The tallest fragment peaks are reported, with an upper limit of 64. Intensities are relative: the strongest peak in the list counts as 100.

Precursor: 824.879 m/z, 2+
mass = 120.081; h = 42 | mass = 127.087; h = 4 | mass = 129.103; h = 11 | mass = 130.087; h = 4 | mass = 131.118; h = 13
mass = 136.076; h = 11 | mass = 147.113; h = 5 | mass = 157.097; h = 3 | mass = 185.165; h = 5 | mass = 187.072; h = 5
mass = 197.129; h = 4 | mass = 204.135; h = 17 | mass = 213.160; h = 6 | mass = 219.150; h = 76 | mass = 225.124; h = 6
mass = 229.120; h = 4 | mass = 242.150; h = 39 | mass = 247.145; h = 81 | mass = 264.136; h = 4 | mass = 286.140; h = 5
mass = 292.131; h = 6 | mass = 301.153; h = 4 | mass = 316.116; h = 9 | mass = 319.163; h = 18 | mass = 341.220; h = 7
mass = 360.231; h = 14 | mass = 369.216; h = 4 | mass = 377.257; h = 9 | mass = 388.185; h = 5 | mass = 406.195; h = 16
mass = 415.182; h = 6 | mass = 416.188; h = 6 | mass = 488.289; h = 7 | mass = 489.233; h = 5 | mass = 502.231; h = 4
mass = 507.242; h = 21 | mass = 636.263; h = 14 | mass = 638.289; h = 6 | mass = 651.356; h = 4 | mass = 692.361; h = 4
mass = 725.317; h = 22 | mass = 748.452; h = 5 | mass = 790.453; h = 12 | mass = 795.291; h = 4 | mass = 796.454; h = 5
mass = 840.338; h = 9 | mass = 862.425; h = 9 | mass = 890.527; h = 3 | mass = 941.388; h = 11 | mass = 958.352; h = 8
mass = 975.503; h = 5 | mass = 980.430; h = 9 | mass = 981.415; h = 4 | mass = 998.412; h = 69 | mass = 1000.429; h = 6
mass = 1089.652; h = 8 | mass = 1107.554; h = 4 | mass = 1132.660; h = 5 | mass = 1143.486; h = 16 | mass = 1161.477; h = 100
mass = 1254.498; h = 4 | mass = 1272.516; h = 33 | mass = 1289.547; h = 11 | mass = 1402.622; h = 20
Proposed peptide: FVLQYGTDSMTSN(deam)GK - 99%
Matched intensity: 79%
Ion assignments: 120.081: imm. F, 129.103: y1-18, 130.087: y1-17, 136.076: imm. Y, 147.113: y1, 185.165: internal VL-28, 204.135: y2, 213.160: internal VL, 219.150: a2, 242.150: internal LQ, 247.145: b2, 264.136: internal QY-28, 292.131: internal QY, 301.153: y3-18, 319.163: y3, 341.220: internal VLQ, 360.231: b3, 388.185: y4-18, 406.195: y4, 488.289: b4, 489.233: y5-18, 507.242: y5, 636.263: y12-18^2, 638.289: y6, 651.356: b5, 725.317: y7, 840.338: y8, 941.388: y9, 998.412: y10, 1161.477: y11, 1272.516: y12-17, 1289.547: y12, 1402.622: y13

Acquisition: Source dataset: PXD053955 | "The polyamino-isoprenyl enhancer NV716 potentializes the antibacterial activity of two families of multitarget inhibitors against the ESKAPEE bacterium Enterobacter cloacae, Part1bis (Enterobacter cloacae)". Organism: Enterobacter cloacae. Sample conditions: strain: ATCC 23355; material: cell lysate; extract: streptavidin enrichment of click-labelled proteins. The digestion used trypsin. Mass spectrometer used: Q Exactive Plus. Fragments with a clear isotope pattern were recalculated as singly charged ions.